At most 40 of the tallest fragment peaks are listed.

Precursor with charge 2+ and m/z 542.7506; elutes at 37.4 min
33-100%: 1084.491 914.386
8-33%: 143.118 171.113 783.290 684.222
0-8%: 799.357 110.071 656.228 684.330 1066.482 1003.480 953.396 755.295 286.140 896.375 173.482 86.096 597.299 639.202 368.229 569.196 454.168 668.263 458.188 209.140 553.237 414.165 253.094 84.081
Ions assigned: {"y3 +HVL": 368.23, "y5 +ND": 597.30, "y6 +S": 684.33, "y7 +D": 799.36, "y8 +D": 914.39, "b2 +AV": 171.11, "b3 +D": 286.14, "b9": 953.40, "y8-H2O": 896.38, "a2": 143.12, "prec": 1084.49, "internal DH": 253.09, "internal SNDH": 454.17, "imm. L/I": 86.10, "imm. H": 110.07}
Top candidate: AVDDSNDHVL
Confidence: 99%
Chemical formula: C44H69N13O19
Precursor error: +3.1 ppm
Bond coverage: 6 of 9
Protein: Echinoderm microtubule-associated protein-like 1 (EML1, O00423)
Location: 344-353
Taxon: Homo sapiens

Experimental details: The sample is from Homo sapiens. Experimental condition: run type: fraction series; strain: SK-N-MC expressing HLA-A*02:01; material: cells; health: Ewing sarcoma; treatment: untreated; extract: HLA class I peptides (bb7.2 immunoprecipitation); fraction: 3. Note that the peptides were measured with no protease digestion. Analysis was carried out on Orbitrap Fusion.